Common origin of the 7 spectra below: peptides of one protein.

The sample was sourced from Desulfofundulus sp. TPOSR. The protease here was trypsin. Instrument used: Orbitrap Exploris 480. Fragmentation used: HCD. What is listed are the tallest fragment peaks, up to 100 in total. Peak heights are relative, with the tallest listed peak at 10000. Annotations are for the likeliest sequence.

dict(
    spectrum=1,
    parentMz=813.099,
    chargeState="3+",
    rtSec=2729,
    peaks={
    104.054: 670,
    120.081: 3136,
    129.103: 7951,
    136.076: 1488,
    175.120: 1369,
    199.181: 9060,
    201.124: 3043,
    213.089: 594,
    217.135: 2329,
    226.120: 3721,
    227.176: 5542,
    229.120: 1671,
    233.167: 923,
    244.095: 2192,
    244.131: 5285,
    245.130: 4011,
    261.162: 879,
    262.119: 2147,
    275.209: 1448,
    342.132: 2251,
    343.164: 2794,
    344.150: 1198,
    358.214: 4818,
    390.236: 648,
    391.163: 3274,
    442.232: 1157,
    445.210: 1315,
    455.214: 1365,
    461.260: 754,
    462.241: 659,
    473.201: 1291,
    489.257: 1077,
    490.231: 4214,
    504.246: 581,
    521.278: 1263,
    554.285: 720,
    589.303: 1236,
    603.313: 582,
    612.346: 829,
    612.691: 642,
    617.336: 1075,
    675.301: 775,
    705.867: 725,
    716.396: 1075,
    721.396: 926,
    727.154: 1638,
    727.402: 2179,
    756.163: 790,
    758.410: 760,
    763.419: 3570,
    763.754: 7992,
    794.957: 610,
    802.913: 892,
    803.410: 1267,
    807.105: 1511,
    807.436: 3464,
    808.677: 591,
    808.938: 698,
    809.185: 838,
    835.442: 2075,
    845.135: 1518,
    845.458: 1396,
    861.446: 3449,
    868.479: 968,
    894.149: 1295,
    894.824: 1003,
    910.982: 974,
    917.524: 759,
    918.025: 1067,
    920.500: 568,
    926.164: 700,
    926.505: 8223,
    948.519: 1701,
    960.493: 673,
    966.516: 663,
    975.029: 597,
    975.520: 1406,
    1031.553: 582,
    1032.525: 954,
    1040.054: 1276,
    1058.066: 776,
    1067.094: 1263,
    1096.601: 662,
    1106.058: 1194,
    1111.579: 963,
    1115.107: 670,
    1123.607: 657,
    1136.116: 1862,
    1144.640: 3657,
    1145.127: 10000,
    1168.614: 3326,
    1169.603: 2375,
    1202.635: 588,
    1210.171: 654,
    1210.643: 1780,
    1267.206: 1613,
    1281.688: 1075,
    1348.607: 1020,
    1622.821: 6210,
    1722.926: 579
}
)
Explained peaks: [(275.21, "y2 +KK"), (390.24, "y3 +D"), (521.28, "y4 +M"), (721.40, "y6 +TV"), (835.44, "y7 +N"), (948.52, "y8 +L"), (1111.58, "y9 +Y"), (1168.61, "y10 +G"), (1281.69, "y11 +L"), (705.87, "y12^2 +E"), (1622.82, "y14 +PD"), (861.45, "y15^2 +V"), (910.98, "y16^2 +V"), (1032.53, "y18^2 +NE"), (1106.06, "y19^2 +F"), (227.18, "b2 +II"), (617.34, "b5 +FNE"), (716.40, "b6 +V"), (129.10, "y1-18"), (504.25, "y4-17"), (603.31, "y5-17"), (802.91, "y14-18^2"), (803.41, "y14-17^2"), (199.18, "a2"), (807.11, "parent-18^3"), (342.13, "int(PDE)"), (343.16, "int(NEV)"), (391.16, "int(FNE)"), (442.23, "int(NEVV)"), (455.21, "int(PDEL)"), (490.23, "int(FNEV)"), (675.30, "int(PDELGY)"), (104.05, "imm(M)"), (120.08, "imm(F)"), (136.08, "imm(Y)"), (807.44, "parent-18^3 isotope")]
Proposed peptide: IIFNEVVPDELGYLNTVMDKK
How sure: firm

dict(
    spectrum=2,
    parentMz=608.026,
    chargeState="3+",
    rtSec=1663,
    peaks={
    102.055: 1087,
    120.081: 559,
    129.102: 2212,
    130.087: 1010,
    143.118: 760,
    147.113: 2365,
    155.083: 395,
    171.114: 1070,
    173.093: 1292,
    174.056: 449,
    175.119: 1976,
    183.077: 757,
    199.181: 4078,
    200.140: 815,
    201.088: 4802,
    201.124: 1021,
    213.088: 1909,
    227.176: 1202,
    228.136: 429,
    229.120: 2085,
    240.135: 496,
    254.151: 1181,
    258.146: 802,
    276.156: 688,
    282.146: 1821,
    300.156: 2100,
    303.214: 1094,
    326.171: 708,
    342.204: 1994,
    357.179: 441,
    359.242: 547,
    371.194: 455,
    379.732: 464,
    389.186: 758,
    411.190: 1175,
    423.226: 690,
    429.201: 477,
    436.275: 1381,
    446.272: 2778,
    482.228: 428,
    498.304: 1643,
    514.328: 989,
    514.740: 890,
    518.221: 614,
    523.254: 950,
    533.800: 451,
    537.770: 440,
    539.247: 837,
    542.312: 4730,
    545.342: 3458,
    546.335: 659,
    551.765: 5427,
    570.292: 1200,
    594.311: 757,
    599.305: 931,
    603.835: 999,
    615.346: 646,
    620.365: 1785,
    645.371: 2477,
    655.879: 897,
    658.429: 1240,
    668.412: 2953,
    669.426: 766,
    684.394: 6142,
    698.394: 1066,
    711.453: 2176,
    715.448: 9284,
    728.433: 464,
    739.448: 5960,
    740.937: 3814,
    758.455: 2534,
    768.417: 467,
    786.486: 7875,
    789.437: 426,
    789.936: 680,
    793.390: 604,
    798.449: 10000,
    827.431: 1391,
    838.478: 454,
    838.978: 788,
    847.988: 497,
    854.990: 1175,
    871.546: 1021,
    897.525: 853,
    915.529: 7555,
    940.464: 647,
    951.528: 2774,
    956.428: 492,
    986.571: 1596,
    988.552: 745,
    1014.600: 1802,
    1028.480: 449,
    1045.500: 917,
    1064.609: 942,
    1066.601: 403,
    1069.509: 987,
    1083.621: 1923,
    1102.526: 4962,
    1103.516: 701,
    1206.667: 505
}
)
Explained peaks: [(147.11, "y1 +K"), (276.16, "y2 +E"), (645.37, "y5 +VRN"), (758.46, "y6 +I"), (379.73, "y6^2"), (871.55, "y7 +I"), (436.28, "y7^2"), (986.57, "y8 +D"), (1083.62, "y9 +P"), (542.31, "y9^2"), (498.30, "b4"), (668.41, "b6 +LG"), (739.45, "b7 +A"), (951.53, "b9 +PD"), (1064.61, "b10 +I"), (838.48, "b15^2"), (129.10, "y1-18"), (130.09, "y1-17"), (258.15, "y2-18"), (1066.60, "y9-17"), (533.80, "y9-17^2"), (711.45, "a7"), (326.17, "int(PDI)"), (342.20, "int(LLD)"), (357.18, "int(DLGA)"), (102.06, "imm(E)"), (838.98, "b15^2 isotope")]
Proposed peptide: RLLDLGAPDIIVRNEK
How sure: firm

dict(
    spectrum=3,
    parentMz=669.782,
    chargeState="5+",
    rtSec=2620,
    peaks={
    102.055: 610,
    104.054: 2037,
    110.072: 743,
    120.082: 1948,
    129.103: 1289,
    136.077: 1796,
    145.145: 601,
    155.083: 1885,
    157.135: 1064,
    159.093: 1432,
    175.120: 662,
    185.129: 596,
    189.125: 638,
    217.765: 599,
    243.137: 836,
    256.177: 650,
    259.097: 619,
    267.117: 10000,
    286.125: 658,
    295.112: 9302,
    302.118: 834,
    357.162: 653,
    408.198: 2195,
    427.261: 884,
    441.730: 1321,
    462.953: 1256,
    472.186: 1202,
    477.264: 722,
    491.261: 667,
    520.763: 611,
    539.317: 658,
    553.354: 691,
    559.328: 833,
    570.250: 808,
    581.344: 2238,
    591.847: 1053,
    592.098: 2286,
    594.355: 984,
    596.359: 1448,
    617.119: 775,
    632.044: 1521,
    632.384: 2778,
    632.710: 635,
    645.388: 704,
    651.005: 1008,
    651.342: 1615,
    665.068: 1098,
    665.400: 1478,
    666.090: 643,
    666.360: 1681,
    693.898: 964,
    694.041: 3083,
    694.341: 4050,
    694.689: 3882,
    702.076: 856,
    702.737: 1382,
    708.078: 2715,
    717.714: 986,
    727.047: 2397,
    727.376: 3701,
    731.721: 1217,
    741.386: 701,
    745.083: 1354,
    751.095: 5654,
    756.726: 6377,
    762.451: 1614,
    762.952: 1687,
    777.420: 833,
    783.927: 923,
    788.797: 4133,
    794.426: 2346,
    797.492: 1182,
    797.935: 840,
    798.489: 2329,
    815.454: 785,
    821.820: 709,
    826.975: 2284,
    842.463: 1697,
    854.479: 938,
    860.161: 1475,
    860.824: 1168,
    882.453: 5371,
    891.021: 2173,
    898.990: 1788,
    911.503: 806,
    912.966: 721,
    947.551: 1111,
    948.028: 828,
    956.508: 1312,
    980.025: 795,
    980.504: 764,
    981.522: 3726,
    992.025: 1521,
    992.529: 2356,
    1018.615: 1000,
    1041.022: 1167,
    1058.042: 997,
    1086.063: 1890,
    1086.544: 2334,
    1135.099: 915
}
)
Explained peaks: [(175.12, "y1 +R"), (539.32, "y9^2"), (645.39, "y11^2 +VL"), (462.95, "y12^3 +P"), (762.45, "y13^2 +H"), (826.98, "y14^2 +E"), (891.02, "y15^2 +K"), (594.36, "y15^3"), (947.55, "y16^2 +I"), (632.04, "y16^3"), (665.07, "y17^3 +V"), (708.08, "y18^3 +E"), (751.10, "y19^3 +E"), (788.80, "y20^3 +L"), (821.82, "y21^3 +V"), (860.16, "y22^3 +D"), (256.18, "b2 +VR"), (581.34, "b5 +PEV"), (882.45, "b7 +WD"), (441.73, "b7^2"), (981.52, "b8 +V"), (491.26, "b8^2"), (911.50, "b15^2"), (980.03, "b16^2 +H"), (102.06, "imm(E)"), (110.07, "imm(H)"), (159.09, "imm(W)"), (632.38, "y16^3 isotope"), (665.40, "y17^3 isotope"), (762.95, "y13^2 isotope")]
Proposed peptide: VRPEVWDVLEEVIKEHPVLLNRAPTLHR
How sure: firm

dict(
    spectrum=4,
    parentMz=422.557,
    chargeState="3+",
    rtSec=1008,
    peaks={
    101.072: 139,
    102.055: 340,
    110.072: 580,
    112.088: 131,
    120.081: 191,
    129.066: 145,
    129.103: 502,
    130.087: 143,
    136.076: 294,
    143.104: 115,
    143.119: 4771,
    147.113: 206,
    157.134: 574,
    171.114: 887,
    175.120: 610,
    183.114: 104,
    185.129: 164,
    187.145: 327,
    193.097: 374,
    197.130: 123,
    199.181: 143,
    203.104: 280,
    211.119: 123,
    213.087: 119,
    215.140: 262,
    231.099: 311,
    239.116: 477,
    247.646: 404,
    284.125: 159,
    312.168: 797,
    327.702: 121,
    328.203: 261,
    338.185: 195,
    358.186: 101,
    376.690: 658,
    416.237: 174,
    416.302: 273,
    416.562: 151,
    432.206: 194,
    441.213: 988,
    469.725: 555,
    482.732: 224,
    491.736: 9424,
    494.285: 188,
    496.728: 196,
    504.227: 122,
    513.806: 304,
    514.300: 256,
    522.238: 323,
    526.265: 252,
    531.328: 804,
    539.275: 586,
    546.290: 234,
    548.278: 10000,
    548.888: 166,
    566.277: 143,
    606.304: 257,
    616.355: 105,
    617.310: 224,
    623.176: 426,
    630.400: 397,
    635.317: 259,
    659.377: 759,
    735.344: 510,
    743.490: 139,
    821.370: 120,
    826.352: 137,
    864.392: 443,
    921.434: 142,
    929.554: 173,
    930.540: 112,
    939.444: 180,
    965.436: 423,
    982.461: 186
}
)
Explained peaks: [(175.12, "y1 +R"), (338.19, "y2 +Y"), (494.29, "y3 +R"), (247.65, "y3^2"), (312.17, "y4^2 +E"), (376.69, "y5^2 +E"), (441.21, "y6^2 +E"), (982.46, "y7 +T"), (491.74, "y7^2"), (548.28, "y8^2 +I"), (171.11, "b2 +GL"), (606.30, "y4-17"), (735.34, "y5-17"), (864.39, "y6-17"), (432.21, "y6-18^2"), (965.44, "y7-17"), (482.73, "y7-18^2"), (539.28, "y8-18^2"), (143.12, "a2"), (187.15, "int(IT-28)"), (197.13, "int(IT-18)"), (203.10, "int(TE-28)"), (213.09, "int(TE-18)"), (215.14, "int(IT)"), (231.10, "int(TE)"), (102.06, "imm(E)"), (112.09, "imm(R-17)"), (136.08, "imm(Y)")]
Proposed peptide: GLITEEERYR
How sure: firm
Probably co-isolated: HTPGELVDKLR, charge 3, m/z 422.24; its peaks: b2 239.12, y3 416.30, y4 531.33, y5 630.40, b6 635.32

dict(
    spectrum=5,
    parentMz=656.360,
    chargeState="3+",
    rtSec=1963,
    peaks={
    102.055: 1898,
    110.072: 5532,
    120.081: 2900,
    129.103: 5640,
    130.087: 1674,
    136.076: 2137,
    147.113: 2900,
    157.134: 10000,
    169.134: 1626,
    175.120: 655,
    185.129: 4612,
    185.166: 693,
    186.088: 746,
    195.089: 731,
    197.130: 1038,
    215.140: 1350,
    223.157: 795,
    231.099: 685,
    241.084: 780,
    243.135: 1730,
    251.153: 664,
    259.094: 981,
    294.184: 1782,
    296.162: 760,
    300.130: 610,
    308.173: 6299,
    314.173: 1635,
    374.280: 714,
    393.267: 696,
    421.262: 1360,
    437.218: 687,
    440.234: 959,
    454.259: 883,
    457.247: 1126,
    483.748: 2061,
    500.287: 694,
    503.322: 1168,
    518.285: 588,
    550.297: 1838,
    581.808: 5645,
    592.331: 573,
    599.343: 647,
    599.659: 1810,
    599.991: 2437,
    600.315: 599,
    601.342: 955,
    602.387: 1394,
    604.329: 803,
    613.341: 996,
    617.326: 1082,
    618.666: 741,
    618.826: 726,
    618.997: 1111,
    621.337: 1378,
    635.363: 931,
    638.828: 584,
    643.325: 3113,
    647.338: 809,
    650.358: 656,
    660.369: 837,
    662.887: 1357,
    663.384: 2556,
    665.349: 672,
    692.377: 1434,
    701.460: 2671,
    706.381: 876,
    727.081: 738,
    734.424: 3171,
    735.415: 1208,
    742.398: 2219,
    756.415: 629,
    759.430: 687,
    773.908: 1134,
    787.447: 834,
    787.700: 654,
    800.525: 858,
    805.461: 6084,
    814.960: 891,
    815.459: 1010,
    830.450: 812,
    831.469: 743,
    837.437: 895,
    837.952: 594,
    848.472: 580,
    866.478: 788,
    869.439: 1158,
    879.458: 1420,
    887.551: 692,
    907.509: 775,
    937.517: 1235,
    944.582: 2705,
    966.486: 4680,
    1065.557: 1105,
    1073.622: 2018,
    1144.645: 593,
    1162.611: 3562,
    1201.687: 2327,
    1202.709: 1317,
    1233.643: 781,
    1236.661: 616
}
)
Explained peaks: [(147.11, "y1 +K"), (294.18, "y2 +F"), (457.25, "y3 +Y"), (643.33, "y4 +W"), (742.40, "y5 +V"), (879.46, "y6 +H"), (440.23, "y6^2"), (966.49, "y7 +S"), (483.75, "y7^2"), (1065.56, "y8 +V"), (1162.61, "y9 +P"), (581.81, "y9^2"), (1233.64, "y10 +A"), (617.33, "y10^2"), (773.91, "y13^2 +ELA"), (830.45, "y14^2 +I"), (599.66, "y15^3 +H"), (618.67, "y16^3 +G"), (308.17, "b3 +LGH"), (421.26, "b4 +I"), (550.30, "b5 +E"), (663.38, "b6 +L"), (734.42, "b7 +A"), (805.46, "b8 +A"), (613.34, "b12^2"), (837.44, "b15^2 +VWY"), (129.10, "y1-18"), (130.09, "y1-17"), (787.45, "b8-18"), (604.33, "b12-18^2"), (650.36, "parent-18^3"), (169.13, "int(PV-28)"), (195.09, "int(GH)"), (197.13, "int(PV)"), (215.14, "int(IE-28)"), (223.16, "int(HI-28)"), (243.14, "int(IE)"), (251.15, "int(HI)"), (437.22, "int(GHIE)"), (102.06, "imm(E)"), (110.07, "imm(H)"), (120.08, "imm(F)"), (136.08, "imm(Y)"), (599.99, "y15^3 isotope"), (619.00, "y16^3 isotope")]
Proposed peptide: LGHIELAAPVSHVWYFK
How sure: firm
Probably co-isolated: ALEEPLRQIANNAGAEGSVVVEKVK, charge 4, m/z 656.11; its peaks: b2 185.13, b3 314.17, y3 374.28, y4 503.32, y5 602.39, y6 701.46, y7 800.53, b8 937.52, y9 944.58, y10 1073.62, y12 1201.69

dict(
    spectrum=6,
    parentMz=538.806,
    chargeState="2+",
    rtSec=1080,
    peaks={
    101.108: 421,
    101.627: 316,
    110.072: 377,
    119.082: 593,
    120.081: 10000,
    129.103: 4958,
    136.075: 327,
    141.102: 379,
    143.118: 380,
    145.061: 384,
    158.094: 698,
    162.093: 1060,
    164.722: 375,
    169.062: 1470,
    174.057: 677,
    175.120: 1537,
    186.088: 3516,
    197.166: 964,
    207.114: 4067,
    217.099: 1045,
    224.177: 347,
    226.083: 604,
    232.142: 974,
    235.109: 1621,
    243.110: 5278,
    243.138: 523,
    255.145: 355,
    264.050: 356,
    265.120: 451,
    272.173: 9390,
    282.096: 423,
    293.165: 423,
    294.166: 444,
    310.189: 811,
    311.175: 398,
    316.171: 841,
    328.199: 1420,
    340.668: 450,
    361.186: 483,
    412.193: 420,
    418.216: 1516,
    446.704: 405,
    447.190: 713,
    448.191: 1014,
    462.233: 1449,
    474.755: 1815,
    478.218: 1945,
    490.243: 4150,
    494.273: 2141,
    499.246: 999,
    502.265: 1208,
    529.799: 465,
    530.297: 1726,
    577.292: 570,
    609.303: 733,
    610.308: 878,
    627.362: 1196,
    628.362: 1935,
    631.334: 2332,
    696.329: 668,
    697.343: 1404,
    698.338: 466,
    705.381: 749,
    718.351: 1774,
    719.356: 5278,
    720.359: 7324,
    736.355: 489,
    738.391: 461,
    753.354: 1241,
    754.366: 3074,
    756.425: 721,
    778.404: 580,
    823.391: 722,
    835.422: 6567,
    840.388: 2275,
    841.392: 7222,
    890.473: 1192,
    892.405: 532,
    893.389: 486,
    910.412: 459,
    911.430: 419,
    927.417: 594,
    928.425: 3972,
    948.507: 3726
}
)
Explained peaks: [(175.12, "y1 +R"), (494.27, "y4 +FAT"), (631.33, "y5 +H"), (316.17, "y5^2"), (778.40, "y6 +F"), (835.42, "y7 +G"), (418.22, "y7^2"), (948.51, "y8 +L"), (474.76, "y8^2"), (158.09, "y1-17"), (224.18, "b2-18"), (101.11, "a1"), (529.80, "parent-18^2"), (530.30, "parent-17^2"), (110.07, "imm(H)"), (120.08, "imm(F)")]
Proposed peptide: KLGFHFATR
How sure: firm
Probably co-isolated: FSSGSFTEGR, charge 2, m/z 537.75; its peaks: y2 232.14, b2 235.11, y3 361.19, y4 462.23, y5 609.30, y6 696.33, y7 753.35, y8 840.39, y9 927.42

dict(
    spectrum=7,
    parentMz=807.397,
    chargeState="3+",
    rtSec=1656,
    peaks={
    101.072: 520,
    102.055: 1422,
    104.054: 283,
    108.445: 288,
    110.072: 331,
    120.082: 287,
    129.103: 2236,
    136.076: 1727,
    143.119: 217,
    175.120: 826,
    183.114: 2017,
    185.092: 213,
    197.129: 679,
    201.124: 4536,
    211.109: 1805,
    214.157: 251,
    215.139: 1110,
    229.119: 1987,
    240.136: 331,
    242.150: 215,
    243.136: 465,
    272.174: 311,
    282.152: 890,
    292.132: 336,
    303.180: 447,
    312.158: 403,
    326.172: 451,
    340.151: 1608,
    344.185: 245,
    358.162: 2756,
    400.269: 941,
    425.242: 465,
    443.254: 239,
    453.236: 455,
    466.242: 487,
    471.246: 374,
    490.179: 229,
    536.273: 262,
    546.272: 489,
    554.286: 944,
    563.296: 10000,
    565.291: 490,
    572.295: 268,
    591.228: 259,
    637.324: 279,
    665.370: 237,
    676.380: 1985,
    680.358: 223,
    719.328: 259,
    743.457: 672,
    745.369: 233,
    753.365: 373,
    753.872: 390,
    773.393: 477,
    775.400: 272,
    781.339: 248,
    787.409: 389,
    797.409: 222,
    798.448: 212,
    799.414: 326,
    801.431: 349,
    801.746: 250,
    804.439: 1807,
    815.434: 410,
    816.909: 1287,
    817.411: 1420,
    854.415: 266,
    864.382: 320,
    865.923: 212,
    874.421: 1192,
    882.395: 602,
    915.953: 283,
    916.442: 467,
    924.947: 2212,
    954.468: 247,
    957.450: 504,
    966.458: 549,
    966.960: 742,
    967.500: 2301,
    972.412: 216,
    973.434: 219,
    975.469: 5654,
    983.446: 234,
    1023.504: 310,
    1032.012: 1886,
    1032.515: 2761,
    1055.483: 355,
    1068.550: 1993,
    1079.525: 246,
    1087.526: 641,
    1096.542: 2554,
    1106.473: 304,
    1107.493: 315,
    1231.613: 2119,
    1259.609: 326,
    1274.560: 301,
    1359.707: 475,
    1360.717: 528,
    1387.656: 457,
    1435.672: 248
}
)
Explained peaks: [(175.12, "y1 +R"), (303.18, "y3 +GA"), (466.24, "y4 +Y"), (563.30, "y5 +P"), (282.15, "y5^2"), (676.38, "y6 +I"), (804.44, "y7 +Q"), (967.50, "y8 +Y"), (1068.55, "y9 +T"), (1231.61, "y10 +Y"), (1359.71, "y11 +K"), (680.36, "y11^2"), (773.39, "y13^2 +GE"), (816.91, "y14^2 +S"), (874.42, "y15^2 +D"), (924.95, "y16^2 +T"), (975.47, "y17^2 +T"), (1032.01, "y18^2 +I"), (1096.54, "y19^2 +E"), (229.12, "b2 +EV"), (358.16, "b3 +E"), (471.25, "b4 +I"), (572.30, "b5 +T"), (546.27, "y5-17"), (787.41, "y7-17"), (966.46, "y17-18^2"), (966.96, "y17-17^2"), (1023.50, "y18-17^2"), (1087.53, "y19-18^2"), (211.11, "b2-18"), (340.15, "b3-18"), (453.24, "b4-18"), (554.29, "b5-18"), (1435.67, "b13-18"), (864.38, "b15-17^2"), (102.06, "a1"), (201.12, "a2"), (443.25, "a4"), (197.13, "int(IT-18)"), (214.16, "int(QI-28)"), (215.14, "int(IT)"), (242.15, "int(QI)"), (243.14, "int(EI)"), (292.13, "int(YQ)"), (326.17, "int(EIT-18)"), (344.19, "int(EIT)"), (101.07, "imm(Q)"), (136.08, "imm(Y)"), (817.41, "y14^2 isotope"), (1032.52, "y18^2 isotope"), (1360.72, "y11 isotope")]
Proposed peptide: EVEITTDSGEKYTYQIPYGAR
How sure: firm

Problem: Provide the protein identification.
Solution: DNA-directed RNA polymerase subunit beta' (rpoC, A0A1M6LZ86, Desulfofundulus thermosubterraneus).

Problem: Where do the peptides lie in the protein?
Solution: LGHIELAAPVSHVWYFK (92-108), RLLDLGAPDIIVRNEK (270-285), VRPEVWDVLEEVIKEHPVLLNRAPTLHR (393-420), IIFNEVVPDELGYLNTVMDKK (554-574), KLGFHFATR (601-609), GLITEEERYR (646-655), EVEITTDSGEKYTYQIPYGAR (944-964).

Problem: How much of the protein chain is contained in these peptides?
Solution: 122 of 1169 residues covered (10%).